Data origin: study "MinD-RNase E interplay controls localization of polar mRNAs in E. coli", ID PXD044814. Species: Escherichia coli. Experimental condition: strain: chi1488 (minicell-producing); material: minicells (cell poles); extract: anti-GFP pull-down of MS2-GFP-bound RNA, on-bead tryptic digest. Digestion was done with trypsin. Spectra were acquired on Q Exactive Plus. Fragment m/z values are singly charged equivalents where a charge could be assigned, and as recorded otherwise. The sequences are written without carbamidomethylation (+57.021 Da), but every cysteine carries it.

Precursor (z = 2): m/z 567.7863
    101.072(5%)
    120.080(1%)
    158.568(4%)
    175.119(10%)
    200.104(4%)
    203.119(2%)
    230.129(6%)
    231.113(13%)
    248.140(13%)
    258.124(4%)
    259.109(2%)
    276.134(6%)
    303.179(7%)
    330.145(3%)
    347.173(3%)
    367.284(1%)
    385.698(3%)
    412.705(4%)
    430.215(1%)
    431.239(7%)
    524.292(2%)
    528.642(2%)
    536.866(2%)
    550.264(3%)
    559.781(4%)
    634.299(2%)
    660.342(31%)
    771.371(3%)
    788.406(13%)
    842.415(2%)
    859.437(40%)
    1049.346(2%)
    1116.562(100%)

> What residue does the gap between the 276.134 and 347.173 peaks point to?
Measured gap 71.039 versus residue mass 71.037: a match to alanine (A).

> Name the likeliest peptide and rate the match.
  QFAQTQQQR (almost certain, 99%)

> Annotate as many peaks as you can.
859.437 y7 | 660.342 y5 | 248.140 a2 | 788.406 y6 | 175.119 y1 | 431.239 y3 | 303.179 y2 | 276.134 b2 | 101.072 a1 | 258.124 b2-H2O | 200.104 AQ internal | 347.173 b3 | 771.371 y6-NH3 | 385.698 y6-H2O^2+ | 330.145 b3-NH3 | 842.415 y7-NH3 | 259.109 b2-NH3 | 430.215 y7^2+ | 120.080 imm(F)

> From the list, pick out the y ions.
y1, y2, y3, y5, y6 and y7.

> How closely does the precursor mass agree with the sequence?
The theoretical value, m/z 567.7862, yields a relative error of +0.2 ppm.